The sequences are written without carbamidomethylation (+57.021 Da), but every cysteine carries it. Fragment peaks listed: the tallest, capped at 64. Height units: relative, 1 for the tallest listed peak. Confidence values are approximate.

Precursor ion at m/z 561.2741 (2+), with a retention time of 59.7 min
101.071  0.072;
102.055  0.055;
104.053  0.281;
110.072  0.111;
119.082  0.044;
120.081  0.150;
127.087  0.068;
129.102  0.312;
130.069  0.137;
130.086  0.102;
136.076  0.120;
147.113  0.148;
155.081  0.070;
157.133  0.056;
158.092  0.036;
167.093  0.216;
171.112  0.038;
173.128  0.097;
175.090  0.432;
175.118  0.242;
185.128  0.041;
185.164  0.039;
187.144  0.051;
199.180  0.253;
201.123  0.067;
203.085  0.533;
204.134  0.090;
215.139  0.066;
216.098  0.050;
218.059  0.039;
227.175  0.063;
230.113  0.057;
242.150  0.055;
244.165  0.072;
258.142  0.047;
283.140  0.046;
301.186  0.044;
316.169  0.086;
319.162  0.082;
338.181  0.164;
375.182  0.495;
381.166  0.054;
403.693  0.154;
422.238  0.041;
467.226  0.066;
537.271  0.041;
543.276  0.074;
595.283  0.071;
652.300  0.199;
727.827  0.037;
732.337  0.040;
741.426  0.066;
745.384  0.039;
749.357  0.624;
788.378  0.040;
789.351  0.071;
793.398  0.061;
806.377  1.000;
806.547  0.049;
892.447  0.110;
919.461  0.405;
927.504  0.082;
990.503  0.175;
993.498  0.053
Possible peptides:
* MALGPGQEYR	almost certain
Modified residues: none
Chemical formula: C48H76N14O15S
Monoisotopic mass: 1120.5335 Da
Precursor error: +0.1 ppm
Explained intensity: 65%
Bond coverage: 9 of 9
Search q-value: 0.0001
Assigned peaks:
| m/z | ion |
|---|---|
| 175.118 | y1 |
| 338.181 | y2 |
| 467.226 | y3 |
| 595.283 | y4 |
| 652.300 | y5 |
| 749.357 | y6 |
| 375.182 | y6^2 |
| 806.377 | y7 |
| 403.693 | y7^2 |
| 919.461 | y8 |
| 990.503 | y9 |
| 203.085 | b2 |
| 316.169 | b3 |
| 158.092 | y1-17 |
| 732.337 | y6-17 |
| 789.351 | y7-17 |
| 175.090 | a2 |
| 127.087 | int(GP-28) |
| 155.081 | int(GP) |
| 157.133 | int(AL-28) |
| 171.112 | int(LG) |
| 185.128 | int(AL) |
| 242.150 | int(ALG) |
| 283.140 | int(PGQ) |
| 101.071 | immonium Q |
| 102.055 | immonium E |
| 104.053 | immonium M |
| 136.076 | immonium Y |

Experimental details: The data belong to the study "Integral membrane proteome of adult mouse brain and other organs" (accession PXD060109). Biological source: Mus musculus. Sample details: genotype: wild type; material: intestine; extract: integral membrane fraction (carbonate-extracted); time: adult. The digesting enzyme was trypsin.